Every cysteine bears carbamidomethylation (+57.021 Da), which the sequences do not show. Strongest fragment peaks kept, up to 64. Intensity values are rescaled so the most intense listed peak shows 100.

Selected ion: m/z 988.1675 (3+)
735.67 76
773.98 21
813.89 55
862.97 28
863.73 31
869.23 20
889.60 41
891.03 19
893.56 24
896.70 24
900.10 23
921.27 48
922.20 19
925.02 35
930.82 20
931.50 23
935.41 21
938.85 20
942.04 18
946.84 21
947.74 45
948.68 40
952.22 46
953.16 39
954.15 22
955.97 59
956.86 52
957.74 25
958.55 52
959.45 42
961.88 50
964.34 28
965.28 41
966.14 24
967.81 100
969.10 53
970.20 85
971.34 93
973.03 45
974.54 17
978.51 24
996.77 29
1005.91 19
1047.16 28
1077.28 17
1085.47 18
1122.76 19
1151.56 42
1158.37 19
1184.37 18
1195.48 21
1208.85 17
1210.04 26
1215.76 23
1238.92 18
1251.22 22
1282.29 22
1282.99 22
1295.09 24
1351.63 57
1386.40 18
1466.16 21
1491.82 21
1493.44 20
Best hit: FIDGLDEYVADVRPPGPLAASAFLSGER - 0.90
Elemental formula: C134H204N34O42
Residues whose order the peaks leave open: F1-I2, D3-D6, E7-Y8, A10-D11, P14-R28
Interpreted peaks:
y15(2+)	735.67
y16(2+)	813.89
y17(2+)	862.97
y19(2+)	955.97
y20(2+)	1005.91
y22(2+)	1151.56
y26(2+)	1351.63
b8-H2O	935.41

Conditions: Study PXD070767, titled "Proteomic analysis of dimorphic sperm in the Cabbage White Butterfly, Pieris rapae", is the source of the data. The sample analysed here came from Pieris rapae rapae. Sample conditions: health: wild-caught adult male. The peptides come from proteins digested with trypsin. Spectra were acquired by CID fragmentation; the instrument was Orbitrap Fusion Lumos. The fragment scans are low resolution (about ±0.5 m/z).